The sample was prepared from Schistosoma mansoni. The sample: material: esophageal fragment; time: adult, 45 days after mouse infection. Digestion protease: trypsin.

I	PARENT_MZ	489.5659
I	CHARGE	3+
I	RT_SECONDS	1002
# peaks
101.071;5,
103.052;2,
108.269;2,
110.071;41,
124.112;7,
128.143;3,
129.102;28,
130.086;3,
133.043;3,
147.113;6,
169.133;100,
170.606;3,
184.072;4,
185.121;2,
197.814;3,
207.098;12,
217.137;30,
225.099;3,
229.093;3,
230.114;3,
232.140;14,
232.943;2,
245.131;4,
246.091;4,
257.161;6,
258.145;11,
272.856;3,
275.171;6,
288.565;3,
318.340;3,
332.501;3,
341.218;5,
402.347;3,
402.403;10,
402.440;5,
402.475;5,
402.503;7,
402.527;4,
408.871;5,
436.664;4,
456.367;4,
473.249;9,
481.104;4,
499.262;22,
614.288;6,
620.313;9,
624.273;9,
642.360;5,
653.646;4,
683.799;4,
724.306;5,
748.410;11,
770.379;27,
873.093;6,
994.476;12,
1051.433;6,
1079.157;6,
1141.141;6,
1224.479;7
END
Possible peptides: {"LMNNSHGVDSHQK": 0.99}
Modified residues: none | Calculated monoisotopic mass: 1465.6732 Da | Bond coverage: 7 of 12 | Source protein: Erythrocyte membrane protein, putative (A0A5K4F7L8) | Residues whose order the peaks leave open: L1-M2, S5-H6, G7-V8, S10-H11
Assignments:
- y1, 147.113
- y2, 275.171
- y4, 499.262
- y5, 614.288
- y7, 770.379
- y9, 994.476
- b2, 245.131
- y1-H2O, 129.102
- y1-NH3, 130.086
- y2-H2O, 257.161
- y2-NH3, 258.145
- a2, 217.137
- imm. Q, 101.071
- imm. H, 110.071